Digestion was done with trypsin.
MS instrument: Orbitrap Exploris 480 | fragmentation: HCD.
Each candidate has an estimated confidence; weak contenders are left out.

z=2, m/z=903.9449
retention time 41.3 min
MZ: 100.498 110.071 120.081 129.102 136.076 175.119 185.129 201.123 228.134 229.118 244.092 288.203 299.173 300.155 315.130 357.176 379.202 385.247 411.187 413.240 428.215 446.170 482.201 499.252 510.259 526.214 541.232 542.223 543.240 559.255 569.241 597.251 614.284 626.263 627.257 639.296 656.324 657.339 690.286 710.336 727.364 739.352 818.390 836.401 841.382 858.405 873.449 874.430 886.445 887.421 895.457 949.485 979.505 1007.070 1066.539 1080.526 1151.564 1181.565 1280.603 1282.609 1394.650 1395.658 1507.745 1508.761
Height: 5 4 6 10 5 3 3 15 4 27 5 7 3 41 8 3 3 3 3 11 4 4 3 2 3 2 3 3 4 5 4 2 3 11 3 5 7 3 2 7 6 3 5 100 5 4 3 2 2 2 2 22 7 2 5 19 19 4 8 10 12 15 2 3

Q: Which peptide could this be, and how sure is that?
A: DLALNEAMIPLGSCTMK
Estimated confidence: 99%

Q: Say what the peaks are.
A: y3 = 379.202, y5 = 569.241, y6 = 626.263, y7 = 739.352, y8 = 836.401, y9 = 949.485, y10 = 1080.526, y11 = 1151.564, y12 = 1280.603, y13 = 1394.650, y14 = 1507.745, b2 = 229.118, b3 = 300.155, b4 = 413.240, b6 = 656.324, b7 = 727.364, b8 = 858.405, y1-H2O = 129.102, y8-H2O = 818.390, b5-NH3 = 510.259, b6-NH3 = 639.296, b7-NH3 = 710.336, b8-NH3 = 841.382, a2 = 201.123, a4 = 385.247, int LA = 185.129, int LN = 228.134, int NE = 244.092, int ALN = 299.173, int NEA = 315.130, int LNE = 357.176, int ALNE = 428.215, int NEAM = 446.170, int PLGSCT = 559.255, y13 M+1 = 1395.658, y14 M+1 = 1508.761